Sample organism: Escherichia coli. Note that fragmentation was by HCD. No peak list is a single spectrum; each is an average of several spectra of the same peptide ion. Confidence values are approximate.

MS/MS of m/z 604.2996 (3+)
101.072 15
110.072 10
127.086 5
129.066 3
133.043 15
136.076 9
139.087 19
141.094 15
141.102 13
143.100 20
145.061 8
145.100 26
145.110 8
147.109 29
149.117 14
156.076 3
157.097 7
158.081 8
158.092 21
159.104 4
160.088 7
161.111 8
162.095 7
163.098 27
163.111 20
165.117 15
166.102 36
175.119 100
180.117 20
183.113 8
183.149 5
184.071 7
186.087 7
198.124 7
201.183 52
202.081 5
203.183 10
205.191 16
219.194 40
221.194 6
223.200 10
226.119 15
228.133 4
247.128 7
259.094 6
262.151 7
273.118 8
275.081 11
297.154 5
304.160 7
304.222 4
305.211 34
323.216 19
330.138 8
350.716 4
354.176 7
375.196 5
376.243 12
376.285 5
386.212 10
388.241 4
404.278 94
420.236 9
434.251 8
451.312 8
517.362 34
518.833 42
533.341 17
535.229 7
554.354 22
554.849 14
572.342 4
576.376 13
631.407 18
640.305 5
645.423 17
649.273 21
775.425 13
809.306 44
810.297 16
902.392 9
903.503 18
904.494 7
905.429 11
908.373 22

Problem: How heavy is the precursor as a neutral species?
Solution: A neutral mass of 1809.877 Da follows from (m/z − 1.00728) × 3.

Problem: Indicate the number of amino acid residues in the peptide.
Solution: 13 residues.

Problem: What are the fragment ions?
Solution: y1 +R (175.119); y2 +E (304.160); y3 +A (375.196); y4 +C[Carbamidomethyl] (535.229); y5 +N (649.273); y6 +C[Carbamidomethyl] (809.306); y7 +V (908.373); b1 +[iTRAQ8plex]-V (404.278); b2 +I (517.362); b3 +N (631.407); b6 +SGQ (903.503); y1-17 (158.092); a1 (376.285); internal SGQ (273.118); immonium Q (101.072); immonium C(cam) (133.043); tag ion (305.211); y6 iso1 (810.297); b6 iso1 (904.494)

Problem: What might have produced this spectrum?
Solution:
1) [iTRAQ8plex]-VINSGQVC[Carbamidomethyl]NC[Carbamidomethyl]AER (firm, 99%)

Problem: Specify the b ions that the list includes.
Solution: b1, b2, b3 and b6.